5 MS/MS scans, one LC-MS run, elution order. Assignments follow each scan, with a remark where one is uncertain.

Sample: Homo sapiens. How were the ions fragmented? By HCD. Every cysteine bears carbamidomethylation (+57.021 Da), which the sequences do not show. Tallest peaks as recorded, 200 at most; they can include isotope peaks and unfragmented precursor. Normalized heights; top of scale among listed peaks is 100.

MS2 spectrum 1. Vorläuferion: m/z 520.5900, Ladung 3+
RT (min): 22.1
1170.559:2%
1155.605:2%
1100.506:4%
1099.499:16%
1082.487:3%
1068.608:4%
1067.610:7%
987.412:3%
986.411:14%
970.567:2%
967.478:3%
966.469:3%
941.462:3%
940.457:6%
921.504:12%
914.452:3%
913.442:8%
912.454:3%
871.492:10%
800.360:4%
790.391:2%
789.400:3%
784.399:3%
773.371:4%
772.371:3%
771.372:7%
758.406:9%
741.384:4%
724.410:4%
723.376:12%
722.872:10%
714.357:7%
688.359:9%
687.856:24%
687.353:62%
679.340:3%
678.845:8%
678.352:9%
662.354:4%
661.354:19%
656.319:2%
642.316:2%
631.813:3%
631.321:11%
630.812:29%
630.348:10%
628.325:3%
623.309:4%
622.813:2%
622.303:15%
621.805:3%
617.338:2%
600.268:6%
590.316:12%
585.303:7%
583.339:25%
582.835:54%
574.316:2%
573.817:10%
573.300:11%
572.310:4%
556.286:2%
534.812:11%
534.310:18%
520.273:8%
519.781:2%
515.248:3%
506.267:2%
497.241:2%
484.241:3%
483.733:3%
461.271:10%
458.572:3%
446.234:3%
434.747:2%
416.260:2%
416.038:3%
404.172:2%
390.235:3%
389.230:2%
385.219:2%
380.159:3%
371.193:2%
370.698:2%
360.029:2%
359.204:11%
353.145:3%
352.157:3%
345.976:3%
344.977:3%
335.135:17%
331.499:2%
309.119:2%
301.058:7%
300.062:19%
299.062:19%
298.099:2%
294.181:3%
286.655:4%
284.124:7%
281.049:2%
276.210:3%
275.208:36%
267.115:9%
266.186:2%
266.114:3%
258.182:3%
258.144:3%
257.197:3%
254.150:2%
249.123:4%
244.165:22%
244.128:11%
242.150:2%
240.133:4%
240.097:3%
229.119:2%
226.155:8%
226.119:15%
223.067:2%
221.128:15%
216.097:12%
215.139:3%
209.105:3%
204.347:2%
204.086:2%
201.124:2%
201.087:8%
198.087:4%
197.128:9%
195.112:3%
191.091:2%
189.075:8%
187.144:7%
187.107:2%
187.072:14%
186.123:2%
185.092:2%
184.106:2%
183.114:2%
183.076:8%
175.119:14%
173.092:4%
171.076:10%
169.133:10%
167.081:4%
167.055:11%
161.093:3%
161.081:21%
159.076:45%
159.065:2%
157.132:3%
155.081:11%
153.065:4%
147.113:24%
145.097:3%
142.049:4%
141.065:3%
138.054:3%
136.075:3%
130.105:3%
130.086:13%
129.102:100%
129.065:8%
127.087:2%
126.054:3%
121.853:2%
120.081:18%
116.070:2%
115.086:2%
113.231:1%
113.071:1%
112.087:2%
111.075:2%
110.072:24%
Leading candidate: N[Deamidated]AIDRAEQAEADKK
Probability correct: 0.45
Close rivals: N[Deamidated]ALDRAEQAEADKK (0.45)
Peak labels, taking the likeliest candidate: 112.09 [imm R-NH3], 129.10 [y(1)-H2O], 130.09 [y(1)-NH3], 130.11 [y(1)-H2O isotope], 147.11 [y(1)], 159.08 [a(2)], 187.07 [b(2)], 187.11 [y(3)-NH3++], 257.20 [y(2)-H2O], 258.18 [y(2)-NH3], 275.21 [y(2)], 276.21 [y(2) isotope], 286.66 [y(5)-H2O++], 385.22 [internal IDR], 390.24 [y(3)], 458.57 [y(12)+++], 461.27 [y(4)], 572.31 [y(5)-H2O], 573.30 [y(10)++], 590.32 [y(5)], 621.81 [y(11)-H2O++], 622.30 [y(11)-NH3++], 630.81 [y(11)++], 642.32 [b(6)], 661.35 [y(6)], 662.35 [y(6) isotope], 678.35 [y(12)-H2O++], 687.35 [y(12)++], 687.86 [y(12)++ isotope], 688.36 [y(12)++ 2nd isotope], 714.36 [y(13)-NH3++], 722.87 [y(13)++], 723.38 [y(13)++ isotope], 1099.50 [b(10)], 1100.51 [b(10) isotope]

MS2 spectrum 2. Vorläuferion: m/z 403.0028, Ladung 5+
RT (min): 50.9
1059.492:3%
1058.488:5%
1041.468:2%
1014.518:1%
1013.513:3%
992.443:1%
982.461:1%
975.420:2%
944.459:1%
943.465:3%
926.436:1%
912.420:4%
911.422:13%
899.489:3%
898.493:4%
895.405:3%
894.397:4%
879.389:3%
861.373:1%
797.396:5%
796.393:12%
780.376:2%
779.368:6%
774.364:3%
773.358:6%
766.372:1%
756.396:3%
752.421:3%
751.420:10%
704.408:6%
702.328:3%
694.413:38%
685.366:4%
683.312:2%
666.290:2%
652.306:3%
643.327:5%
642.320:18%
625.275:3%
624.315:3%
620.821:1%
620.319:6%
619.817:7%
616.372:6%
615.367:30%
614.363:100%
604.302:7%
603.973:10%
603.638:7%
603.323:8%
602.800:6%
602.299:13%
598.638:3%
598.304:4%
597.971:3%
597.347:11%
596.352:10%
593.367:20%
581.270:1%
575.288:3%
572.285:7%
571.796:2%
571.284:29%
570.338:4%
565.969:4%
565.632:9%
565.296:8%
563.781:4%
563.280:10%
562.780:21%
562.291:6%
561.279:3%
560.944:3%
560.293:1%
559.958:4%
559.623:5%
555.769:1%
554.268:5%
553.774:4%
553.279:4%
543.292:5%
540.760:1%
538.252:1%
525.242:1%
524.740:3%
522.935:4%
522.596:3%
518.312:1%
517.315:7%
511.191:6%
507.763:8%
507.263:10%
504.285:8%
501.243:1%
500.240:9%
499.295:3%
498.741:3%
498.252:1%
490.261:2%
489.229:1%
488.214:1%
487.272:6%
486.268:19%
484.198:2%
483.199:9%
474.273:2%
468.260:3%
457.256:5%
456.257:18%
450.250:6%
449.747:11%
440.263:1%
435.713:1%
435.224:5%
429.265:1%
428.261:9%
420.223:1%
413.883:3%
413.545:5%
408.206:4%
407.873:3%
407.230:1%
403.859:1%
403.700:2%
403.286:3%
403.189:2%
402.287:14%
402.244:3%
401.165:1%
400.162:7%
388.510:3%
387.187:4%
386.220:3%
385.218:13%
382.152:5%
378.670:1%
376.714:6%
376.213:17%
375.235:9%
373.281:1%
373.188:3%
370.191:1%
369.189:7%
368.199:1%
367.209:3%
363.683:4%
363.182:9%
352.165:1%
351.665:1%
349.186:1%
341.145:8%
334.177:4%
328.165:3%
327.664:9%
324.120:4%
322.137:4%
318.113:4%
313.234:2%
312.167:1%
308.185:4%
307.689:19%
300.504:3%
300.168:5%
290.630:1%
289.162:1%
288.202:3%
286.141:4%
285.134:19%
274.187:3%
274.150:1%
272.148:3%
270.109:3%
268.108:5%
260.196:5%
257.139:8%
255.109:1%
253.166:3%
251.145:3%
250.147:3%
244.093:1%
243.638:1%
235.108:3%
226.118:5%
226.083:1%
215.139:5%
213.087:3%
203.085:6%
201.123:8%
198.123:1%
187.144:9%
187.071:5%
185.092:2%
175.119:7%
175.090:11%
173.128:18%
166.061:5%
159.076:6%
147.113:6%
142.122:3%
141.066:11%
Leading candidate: MADIRDAPQDFHPDRVK
Probability correct: 0.99
Close rivals: nothing close
Calculated mass: 2009.9741 Da; Explained intensity: 45%; Protein match: Filamin-A (FLNA, P21333); Organism: Homo sapiens
Peak labels: 147.11 [y(1)], 175.09 [a(2)], 203.09 [b(2)], 251.15 [y(6)+++], 300.17 [y(7)+++], 300.50 [y(7)+++ isotope], 307.69 [y(5)++], 318.11 [b(3)], 341.15 [internal PQD], 351.67 [b(6)++], 367.21 [y(6)-H2O++], 369.19 [internal PDR], 370.19 [internal PDR isotope], 376.21 [y(6)++], 376.71 [y(6)++ isotope], 378.67 [b(7)-NH3++], 385.22 [internal DIR], 386.22 [internal DIR isotope], 387.19 [b(7)++], 400.16 [internal DFH], 401.17 [internal DFH isotope], 413.55 [y(10)+++], 413.88 [y(10)+++ isotope], 435.71 [b(8)++], 449.75 [y(7)++], 450.25 [y(7)++ isotope], 456.26 [internal ADIR], 457.26 [internal ADIR isotope], 488.21 [internal PQDF], 498.25 [y(8)-H2O++], 498.74 [y(8)-NH3++], 499.30 [y(4)-H2O], 507.26 [y(8)++], 507.76 [y(8)++ isotope], 517.32 [y(4)], 562.29 [y(9)-H2O++], 562.78 [y(9)-NH3++], 563.28 [y(9)-NH3++ isotope], 563.78 [y(9)-NH3++ 2nd isotope], 565.30 [y(14)+++], 565.63 [y(14)+++ isotope], 565.97 [y(14)+++ 2nd isotope], 571.28 [y(9)++], 596.35 [y(5)-H2O], 603.64 [y(15)+++], 603.97 [y(15)+++ isotope], 604.30 [y(15)+++ 2nd isotope], 614.36 [y(5)], 615.37 [y(5) isotope], 616.37 [y(5) 2nd isotope], 619.82 [y(10)++], 620.32 [y(10)++ isotope], 620.82 [y(10)++ 2nd isotope], 625.28 [internal PQDFH], 702.33 [b(6)], 751.42 [y(6)], 752.42 [y(6) isotope], 773.36 [b(7)], 774.36 [b(7) isotope], 898.49 [y(7)], 899.49 [y(7) isotope], 1013.51 [y(8)], 1014.52 [y(8) isotope]

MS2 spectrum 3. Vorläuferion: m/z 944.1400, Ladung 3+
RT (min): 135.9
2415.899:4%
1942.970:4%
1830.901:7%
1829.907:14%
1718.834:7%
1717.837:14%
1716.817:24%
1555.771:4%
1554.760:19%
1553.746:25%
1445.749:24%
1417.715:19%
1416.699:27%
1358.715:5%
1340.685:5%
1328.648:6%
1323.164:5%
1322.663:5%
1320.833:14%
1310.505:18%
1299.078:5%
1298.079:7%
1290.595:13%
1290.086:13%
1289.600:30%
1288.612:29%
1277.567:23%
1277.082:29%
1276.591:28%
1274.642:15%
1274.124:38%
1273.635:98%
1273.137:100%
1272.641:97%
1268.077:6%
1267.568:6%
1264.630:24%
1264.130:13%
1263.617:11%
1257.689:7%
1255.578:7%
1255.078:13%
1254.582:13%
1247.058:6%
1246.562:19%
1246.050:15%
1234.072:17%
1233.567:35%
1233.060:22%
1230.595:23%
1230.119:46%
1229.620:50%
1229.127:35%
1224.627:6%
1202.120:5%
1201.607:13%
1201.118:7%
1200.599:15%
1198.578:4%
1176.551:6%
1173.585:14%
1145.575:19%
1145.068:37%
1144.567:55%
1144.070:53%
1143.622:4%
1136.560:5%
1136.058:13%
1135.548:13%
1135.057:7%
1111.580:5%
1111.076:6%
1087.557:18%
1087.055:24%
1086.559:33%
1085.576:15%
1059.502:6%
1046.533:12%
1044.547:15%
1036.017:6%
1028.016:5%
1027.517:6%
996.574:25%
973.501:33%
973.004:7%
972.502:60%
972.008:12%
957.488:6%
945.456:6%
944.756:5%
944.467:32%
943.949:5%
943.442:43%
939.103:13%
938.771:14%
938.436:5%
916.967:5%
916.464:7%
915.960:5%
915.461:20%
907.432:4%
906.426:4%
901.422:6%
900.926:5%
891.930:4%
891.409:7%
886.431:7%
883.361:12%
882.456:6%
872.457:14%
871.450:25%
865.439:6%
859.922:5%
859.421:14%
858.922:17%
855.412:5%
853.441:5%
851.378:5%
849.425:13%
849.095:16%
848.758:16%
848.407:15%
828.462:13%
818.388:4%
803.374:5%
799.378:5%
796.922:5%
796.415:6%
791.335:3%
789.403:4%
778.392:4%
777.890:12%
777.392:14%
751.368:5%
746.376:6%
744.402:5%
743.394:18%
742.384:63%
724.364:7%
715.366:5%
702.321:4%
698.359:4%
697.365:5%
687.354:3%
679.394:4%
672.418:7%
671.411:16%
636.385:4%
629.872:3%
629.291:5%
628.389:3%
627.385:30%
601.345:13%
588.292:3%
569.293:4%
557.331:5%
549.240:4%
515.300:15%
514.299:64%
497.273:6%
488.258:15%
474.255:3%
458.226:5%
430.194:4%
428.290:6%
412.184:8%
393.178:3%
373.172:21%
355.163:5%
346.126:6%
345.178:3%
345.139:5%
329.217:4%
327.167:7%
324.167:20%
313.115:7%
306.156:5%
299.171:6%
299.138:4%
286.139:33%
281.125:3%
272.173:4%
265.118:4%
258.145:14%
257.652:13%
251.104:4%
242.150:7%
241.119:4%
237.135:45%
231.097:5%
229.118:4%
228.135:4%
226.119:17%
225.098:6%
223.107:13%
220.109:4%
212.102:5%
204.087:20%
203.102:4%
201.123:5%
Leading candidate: DAVSGIDTQIIYHKDESENLLNQAR as its M+1 isotope
Probability correct: 0.90
Close rivals: nothing close
Calculated mass: 2828.3941 Da; Explained intensity: 46%; Protein match: Laminin subunit alpha-4 (LAMA4, Q16363); Organism: Homo sapiens
Peak labels: 258.15 [a(3)], 286.14 [b(3)], 345.14 [internal DTQ], 345.18 [a(4)], 346.13 [internal ESE], 355.16 [b(4)-H2O], 373.17 [b(4)], 412.18 [b(5)-H2O], 430.19 [b(5)], 458.23 [internal IDTQ], 488.26 [y(4)], 601.35 [y(5)], 698.36 [b(13)-H2O++], 777.39 [y(13)++], 777.89 [y(13)++ isotope], 778.39 [y(13)++ 2nd isotope], 828.46 [y(7)], 848.76 [y(22)+++], 849.10 [y(22)+++ isotope], 849.43 [y(22)+++ 2nd isotope], 858.92 [y(14)++], 859.42 [y(14)++ isotope], 859.92 [y(14)++ 2nd isotope], 915.46 [y(15)++], 915.96 [y(15)++ isotope], 916.46 [y(15)++ 2nd isotope], 916.97 [y(15)++ 3rd isotope], 972.01 [y(16)++], 972.50 [y(16)++ isotope], 973.00 [y(16)++ 2nd isotope], 1027.52 [y(9)-NH3], 1036.02 [y(17)++], 1044.55 [y(9)], 1086.56 [y(18)++], 1087.06 [y(18)++ isotope], 1087.56 [y(18)++ 2nd isotope], 1135.06 [y(19)-H2O++], 1135.55 [y(19)-NH3++], 1136.06 [y(19)-NH3++ isotope], 1136.56 [y(19)-NH3++ 2nd isotope], 1144.07 [y(19)++], 1144.57 [y(19)++ isotope], 1145.07 [y(19)++ 2nd isotope], 1145.58 [y(19)++ 3rd isotope], 1173.59 [y(10)], 1200.60 [y(20)++], 1229.13 [y(21)++], 1229.62 [y(21)++ isotope], 1230.12 [y(21)++ 2nd isotope], 1263.62 [y(22)-H2O++], 1272.64 [y(22)++], 1273.14 [y(22)++ isotope], 1273.64 [y(22)++ 2nd isotope], 1288.61 [y(11)], 1416.70 [y(12)], 1553.75 [y(13)], 1554.76 [y(13) isotope], 1555.77 [y(13) 2nd isotope], 1716.82 [y(14)], 1829.91 [y(15)], 1830.90 [y(15) isotope], 1942.97 [y(16)]

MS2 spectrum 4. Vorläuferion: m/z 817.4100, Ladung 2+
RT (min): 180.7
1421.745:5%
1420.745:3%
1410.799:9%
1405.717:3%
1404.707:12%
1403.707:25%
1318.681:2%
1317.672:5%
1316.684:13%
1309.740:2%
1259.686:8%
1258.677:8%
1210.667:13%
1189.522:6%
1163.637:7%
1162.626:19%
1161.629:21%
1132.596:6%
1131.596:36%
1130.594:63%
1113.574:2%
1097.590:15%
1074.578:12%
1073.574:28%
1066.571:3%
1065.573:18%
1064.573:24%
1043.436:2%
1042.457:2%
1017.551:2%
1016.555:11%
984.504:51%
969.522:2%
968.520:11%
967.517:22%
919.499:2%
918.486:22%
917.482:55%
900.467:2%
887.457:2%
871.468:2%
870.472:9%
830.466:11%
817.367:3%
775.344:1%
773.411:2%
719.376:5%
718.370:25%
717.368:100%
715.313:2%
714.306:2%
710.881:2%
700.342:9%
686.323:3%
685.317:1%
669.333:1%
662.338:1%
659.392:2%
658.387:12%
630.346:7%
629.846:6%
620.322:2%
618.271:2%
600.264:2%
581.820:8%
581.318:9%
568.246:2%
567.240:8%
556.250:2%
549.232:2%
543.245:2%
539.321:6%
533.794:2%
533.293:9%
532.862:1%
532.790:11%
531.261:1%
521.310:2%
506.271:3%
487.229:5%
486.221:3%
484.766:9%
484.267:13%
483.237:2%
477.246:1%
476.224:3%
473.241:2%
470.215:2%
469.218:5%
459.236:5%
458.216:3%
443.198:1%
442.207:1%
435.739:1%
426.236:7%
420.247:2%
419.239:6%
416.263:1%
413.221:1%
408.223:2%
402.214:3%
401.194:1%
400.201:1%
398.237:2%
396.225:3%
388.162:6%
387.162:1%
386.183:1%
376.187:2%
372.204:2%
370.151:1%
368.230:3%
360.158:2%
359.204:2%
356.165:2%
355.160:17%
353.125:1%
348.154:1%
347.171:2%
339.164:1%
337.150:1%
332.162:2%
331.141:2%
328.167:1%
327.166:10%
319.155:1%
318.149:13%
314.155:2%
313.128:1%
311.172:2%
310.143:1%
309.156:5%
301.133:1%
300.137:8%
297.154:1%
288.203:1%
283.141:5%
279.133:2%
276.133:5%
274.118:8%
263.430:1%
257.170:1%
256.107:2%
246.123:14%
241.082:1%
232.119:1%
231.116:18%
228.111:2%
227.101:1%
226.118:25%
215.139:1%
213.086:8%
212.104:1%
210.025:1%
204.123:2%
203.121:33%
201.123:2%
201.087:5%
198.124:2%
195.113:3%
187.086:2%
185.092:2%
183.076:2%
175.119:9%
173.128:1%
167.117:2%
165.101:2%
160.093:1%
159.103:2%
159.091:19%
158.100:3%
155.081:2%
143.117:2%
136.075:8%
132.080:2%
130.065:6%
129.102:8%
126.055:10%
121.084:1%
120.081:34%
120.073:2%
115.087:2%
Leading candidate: MVSWGGVSIPNSPFR
Probability correct: 0.99
Close rivals: nothing close
Calculated mass: 1632.8082 Da; Explained intensity: 50%; Protein match: Filamin-A (FLNA, P21333); Organism: Homo sapiens
Peak labels: 120.08 [imm F], 121.08 [imm F isotope], 159.09 [imm W], 160.09 [imm W isotope], 173.13 [internal SI-CO], 175.12 [y(1)], 185.09 [internal SP], 201.12 [internal SI], 203.12 [a(2)], 204.12 [a(2) isotope], 212.10 [internal PN], 231.12 [b(2)], 232.12 [b(2) isotope], 246.12 [internal SW-CO], 256.11 [internal SW-H2O], 274.12 [internal SW], 300.14 [b(3)-H2O], 313.13 [internal SWG-H2O], 318.15 [b(3)], 319.16 [b(3) isotope], 331.14 [internal SWG], 332.16 [internal SPF], 388.16 [internal SWGG], 400.20 [internal WGGV], 402.21 [y(3)-NH3], 419.24 [y(3)], 420.25 [y(3) isotope], 486.22 [b(4)-H2O], 506.27 [y(4)], 543.25 [b(5)-H2O], 600.26 [b(6)-H2O], 618.27 [b(6)], 620.32 [y(5)], 700.34 [y(6)-NH3], 717.37 [y(6)], 718.37 [y(6) isotope], 719.38 [y(6) 2nd isotope], 900.47 [y(8)-NH3], 917.48 [y(8)], 918.49 [y(8) isotope], 1016.56 [y(9)], 1017.55 [y(9) isotope], 1073.57 [y(10)], 1074.58 [y(10) isotope], 1113.57 [y(11)-NH3], 1130.59 [y(11)], 1131.60 [y(11) isotope], 1132.60 [y(11) 2nd isotope], 1316.68 [y(12)], 1403.71 [y(13)], 1404.71 [y(13) isotope], 1405.72 [y(13) 2nd isotope]

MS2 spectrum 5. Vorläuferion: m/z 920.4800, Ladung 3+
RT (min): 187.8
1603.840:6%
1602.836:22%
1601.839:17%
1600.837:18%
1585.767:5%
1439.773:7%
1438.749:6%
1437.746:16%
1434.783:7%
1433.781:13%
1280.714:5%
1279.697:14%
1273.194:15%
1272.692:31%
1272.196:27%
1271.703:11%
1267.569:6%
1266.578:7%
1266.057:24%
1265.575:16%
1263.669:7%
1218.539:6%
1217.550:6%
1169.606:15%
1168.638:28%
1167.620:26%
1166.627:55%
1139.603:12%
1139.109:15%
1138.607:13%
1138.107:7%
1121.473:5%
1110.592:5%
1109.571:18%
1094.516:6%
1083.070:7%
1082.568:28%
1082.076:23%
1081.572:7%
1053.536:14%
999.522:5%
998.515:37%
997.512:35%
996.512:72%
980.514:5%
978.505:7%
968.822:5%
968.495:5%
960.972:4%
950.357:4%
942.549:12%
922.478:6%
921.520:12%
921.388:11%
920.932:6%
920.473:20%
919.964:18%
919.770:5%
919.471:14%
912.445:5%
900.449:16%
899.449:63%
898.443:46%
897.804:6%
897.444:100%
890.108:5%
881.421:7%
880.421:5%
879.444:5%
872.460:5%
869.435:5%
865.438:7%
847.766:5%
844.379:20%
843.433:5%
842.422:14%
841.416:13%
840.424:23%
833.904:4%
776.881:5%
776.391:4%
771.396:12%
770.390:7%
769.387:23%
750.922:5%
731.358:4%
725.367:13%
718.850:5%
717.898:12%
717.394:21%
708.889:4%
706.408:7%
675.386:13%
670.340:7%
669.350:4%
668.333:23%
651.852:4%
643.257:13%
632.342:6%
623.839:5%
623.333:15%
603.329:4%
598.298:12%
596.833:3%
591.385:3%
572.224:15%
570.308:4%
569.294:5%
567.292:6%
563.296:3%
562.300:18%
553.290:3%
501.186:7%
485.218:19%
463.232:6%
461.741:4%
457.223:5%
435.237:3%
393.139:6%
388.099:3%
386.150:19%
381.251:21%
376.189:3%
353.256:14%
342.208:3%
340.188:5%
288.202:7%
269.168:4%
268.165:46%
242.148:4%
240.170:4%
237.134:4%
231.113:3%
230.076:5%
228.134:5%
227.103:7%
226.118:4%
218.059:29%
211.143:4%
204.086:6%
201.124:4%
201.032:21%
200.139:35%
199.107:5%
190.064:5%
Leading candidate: GCPAVLPIDHVYGTLGIVGATTTQRY
Probability correct: 0.99
Close rivals: nothing close
Calculated mass: 2758.4112 Da; Explained intensity: 52%; Protein match: Periostin (POSTN, Q15063); Organism: Homo sapiens
Peak labels: 190.06 [a(2)], 218.06 [b(2)], 228.13 [internal VGA], 268.17 [internal PAV], 269.17 [internal PAV isotope], 376.19 [y(6)-H2O++], 381.25 [internal PAVL], 386.15 [b(4)], 457.22 [a(5)], 463.23 [internal PIDH], 485.22 [b(5)], 562.30 [internal PIDHV], 567.29 [y(4)], 570.31 [a(6)], 591.39 [internal PAVLPI], 598.30 [b(6)], 668.33 [y(5)], 725.37 [internal PIDHVY], 769.39 [y(6)], 770.39 [y(6) isotope], 840.42 [y(7)], 879.44 [y(8)-H2O], 880.42 [y(8)-NH3], 897.44 [y(8)], 898.44 [y(8) isotope], 920.47 [precursor+++], 978.51 [y(9)-H2O], 996.51 [y(9)], 997.51 [y(9) isotope], 998.52 [y(9) 2nd isotope], 999.52 [y(9) 3rd isotope], 1081.57 [y(20)++], 1138.11 [y(21)++], 1138.61 [b(23)-H2O++], 1139.11 [b(23)-H2O++ isotope], 1139.60 [b(23)-H2O++ 2nd isotope], 1166.63 [y(11)], 1167.62 [y(11) isotope], 1271.70 [y(24)++], 1272.20 [y(24)++ isotope], 1272.69 [y(24)++ 2nd isotope], 1273.19 [y(24)++ 3rd isotope], 1279.70 [y(12)], 1437.75 [y(14)], 1438.75 [y(14) isotope], 1600.84 [y(15)], 1601.84 [y(15) isotope], 1602.84 [y(15) 2nd isotope], 1603.84 [y(15) 3rd isotope]